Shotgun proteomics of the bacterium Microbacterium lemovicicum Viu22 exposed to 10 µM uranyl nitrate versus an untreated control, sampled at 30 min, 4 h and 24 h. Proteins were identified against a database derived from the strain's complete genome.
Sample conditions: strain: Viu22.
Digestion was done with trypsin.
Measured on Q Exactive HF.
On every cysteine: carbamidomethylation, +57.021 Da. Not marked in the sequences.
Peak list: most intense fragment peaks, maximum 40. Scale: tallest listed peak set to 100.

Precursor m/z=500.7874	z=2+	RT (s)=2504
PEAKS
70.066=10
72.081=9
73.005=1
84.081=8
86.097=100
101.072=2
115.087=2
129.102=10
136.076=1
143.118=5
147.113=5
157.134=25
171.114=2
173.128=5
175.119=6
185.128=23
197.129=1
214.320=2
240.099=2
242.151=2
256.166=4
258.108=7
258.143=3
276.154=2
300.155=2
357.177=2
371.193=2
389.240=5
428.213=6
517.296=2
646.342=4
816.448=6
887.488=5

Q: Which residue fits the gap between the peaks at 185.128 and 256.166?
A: Spacing 71.038 -> alanine (A), residue mass 71.037.

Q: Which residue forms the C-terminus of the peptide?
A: K, lysine.

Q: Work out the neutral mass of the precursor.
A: 999.560 Da; that is (m/z − 1.00728) times 2.

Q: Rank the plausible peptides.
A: {"IAAVEQIEK": 0.99}

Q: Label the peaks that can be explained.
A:
- immonium V, 72.081
- immonium K-NH3, 84.081
- immonium L/I, 86.097
- immonium Q, 101.072
- y1-H2O, 129.102
- internal AV-CO, 143.118
- y1, 147.113
- a2, 157.134
- internal AV, 171.114
- b2, 185.128
- internal EQ-H2O, 240.099
- internal QI, 242.151
- b3, 256.166
- internal EQ, 258.108
- y2-H2O, 258.143
- y2, 276.154
- internal AVE, 300.155
- internal VEQ, 357.177
- internal EQI, 371.193
- y3, 389.240
- internal AVEQ, 428.213
- y4, 517.296
- y5, 646.342
- y7, 816.448
- y8, 887.488

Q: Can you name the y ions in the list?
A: y1, y2, y3, y4, y5, y7 and y8.

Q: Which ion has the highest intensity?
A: That peak, m/z 86.097, is immonium L/I: the immonium ion of leucine or isoleucine.

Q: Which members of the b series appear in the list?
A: b2 and b3.

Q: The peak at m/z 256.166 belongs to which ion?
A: The peak at m/z 256.166 is b3: the first 3 residues (IAA), charge 1+.